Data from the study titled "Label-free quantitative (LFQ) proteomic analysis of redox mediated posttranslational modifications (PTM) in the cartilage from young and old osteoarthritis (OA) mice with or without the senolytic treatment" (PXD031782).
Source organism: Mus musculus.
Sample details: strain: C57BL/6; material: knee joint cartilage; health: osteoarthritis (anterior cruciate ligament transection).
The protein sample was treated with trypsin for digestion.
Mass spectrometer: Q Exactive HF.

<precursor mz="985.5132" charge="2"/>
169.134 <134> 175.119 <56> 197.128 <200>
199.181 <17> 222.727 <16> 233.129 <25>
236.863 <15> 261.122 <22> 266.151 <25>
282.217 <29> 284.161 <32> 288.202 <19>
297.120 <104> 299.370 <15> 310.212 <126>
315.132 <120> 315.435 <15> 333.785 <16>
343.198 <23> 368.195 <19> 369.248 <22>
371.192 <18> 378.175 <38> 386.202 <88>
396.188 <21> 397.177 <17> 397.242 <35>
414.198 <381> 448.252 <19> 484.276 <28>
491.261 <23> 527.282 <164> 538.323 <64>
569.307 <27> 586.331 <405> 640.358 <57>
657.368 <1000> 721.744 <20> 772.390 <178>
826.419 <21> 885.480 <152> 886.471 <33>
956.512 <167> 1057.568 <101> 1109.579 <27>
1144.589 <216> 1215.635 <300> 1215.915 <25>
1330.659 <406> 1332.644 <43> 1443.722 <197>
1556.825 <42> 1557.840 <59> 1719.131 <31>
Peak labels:
| m/z | ion |
|---|---|
| 169.134 | internal PV-28 |
| 175.119 | y_1 |
| 197.128 | internal PV |
| 266.151 | internal SPV-18 |
| 284.161 | internal SPV |
| 288.202 | y_2 |
| 297.120 | b_3-18 |
| 310.212 | internal PVI |
| 315.132 | b_3 |
| 371.192 | internal AIDA |
| 386.202 | a_4 |
| 396.188 | b_4-18 |
| 397.242 | internal SPVI |
| 414.198 | b_4 |
| 527.282 | b_5 |
| 538.323 | internal PVIID |
| 569.307 | y_5-17 |
| 586.331 | y_5 |
| 640.358 | b_6 |
| 657.368 | y_6 |
| 772.390 | y_7 |
| 826.419 | b_8 |
| 885.480 | y_8 |
| 956.512 | y_9 |
| 1057.568 | y_10 |
| 1144.589 | y_11 |
| 1215.635 | y_12 |
| 1330.659 | y_13 |
| 1443.722 | y_14 |
| 1556.825 | y_15 |
| 1557.840 | y_15 isotope |
Top candidate: [Carbamyl]-SSPVIIDASTAIDAPSNLR, very likely, 85%
PTMs: carbamylation on the N-terminus
Elemental formula: C83H140N24O31
Calculated mass: 1969.0116 Da
Cleavages seen: 14 of 18
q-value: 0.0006
Source protein: Fibronectin (Fn1, P11276)
Position in protein: 1982-2000
Organism: Mus musculus
Neutral mass: 1969.012 Da
Order not fixed by the main ion series: S1-P3, P15-N17